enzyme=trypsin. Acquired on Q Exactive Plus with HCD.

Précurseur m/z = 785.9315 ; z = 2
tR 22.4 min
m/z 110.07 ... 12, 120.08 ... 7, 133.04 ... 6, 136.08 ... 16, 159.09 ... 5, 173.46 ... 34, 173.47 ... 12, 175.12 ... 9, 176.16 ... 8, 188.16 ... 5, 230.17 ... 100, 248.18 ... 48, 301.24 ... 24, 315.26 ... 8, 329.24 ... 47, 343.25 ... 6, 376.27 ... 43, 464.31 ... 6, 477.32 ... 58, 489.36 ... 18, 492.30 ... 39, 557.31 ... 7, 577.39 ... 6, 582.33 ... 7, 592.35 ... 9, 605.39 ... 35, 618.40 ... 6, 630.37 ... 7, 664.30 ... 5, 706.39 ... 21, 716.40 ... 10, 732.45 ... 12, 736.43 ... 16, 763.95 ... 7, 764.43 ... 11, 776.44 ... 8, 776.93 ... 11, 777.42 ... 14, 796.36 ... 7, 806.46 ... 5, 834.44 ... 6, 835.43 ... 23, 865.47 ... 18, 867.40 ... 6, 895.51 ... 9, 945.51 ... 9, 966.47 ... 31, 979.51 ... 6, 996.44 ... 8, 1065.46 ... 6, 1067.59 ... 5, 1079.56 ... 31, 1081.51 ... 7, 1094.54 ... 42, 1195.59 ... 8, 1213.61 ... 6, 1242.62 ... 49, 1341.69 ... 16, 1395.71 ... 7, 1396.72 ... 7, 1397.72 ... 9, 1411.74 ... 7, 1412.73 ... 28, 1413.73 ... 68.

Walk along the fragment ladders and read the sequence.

A neutral mass of 1569.848 Da follows from the precursor at m/z 785.9315 with charge 2+.

y ions in order from the C-terminus, measured from water plus a proton (19.018):
y1 376.27: +357.25 = K(+229.16)
y2 477.32: +101.05 = T
y3 592.35: +115.03 = D
y4 706.39: +114.04 = N
y5 835.43: +129.04 = E
y6 966.47: +131.04 = M
y7 1079.56: +113.09 = L/I
y8 1242.62: +163.06 = Y
Remainder from the last y ion to MH+: 328.24 = V with the terminal +229.16

From the N-terminus, the b series, with one proton (1.007) as its origin:
b1 329.24: +328.23 = V with the terminal +229.16
b2 492.30: +163.06 = Y
b3 605.39: +113.09 = L/I
b4 736.43: +131.04 = M
b5 865.47: +129.04 = E
b6 979.51: +114.04 = N
b7 1094.54: +115.03 = D
b8 1195.59: +101.05 = T
From the end of the b ladder to the whole peptide (MH+, less water): 357.26 = K(+229.16)

Record: peptide [+229.1629]-VYLMENDTK[+229.1629], matched; mass 1569.848 Da, calculated. Caveat: nothing in these steps tells L from I.

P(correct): 0.99
Matched peaks:
376.27  y1+
477.32  y2+
592.35  y3+
706.39  y4+
835.43  y5+
966.47  y6+
1079.56  y7+
1242.62  y8+
329.24  b1+
492.30  b2+
605.39  b3+
736.43  b4+
865.47  b5+
979.51  b6+
1094.54  b7+
1195.59  b8+
301.24  a1+
464.31  a2+
577.39  a3+
776.93  precursor-H2O++
777.42  precursor-NH3++
136.08  imm(Y)
230.17  cleaved tag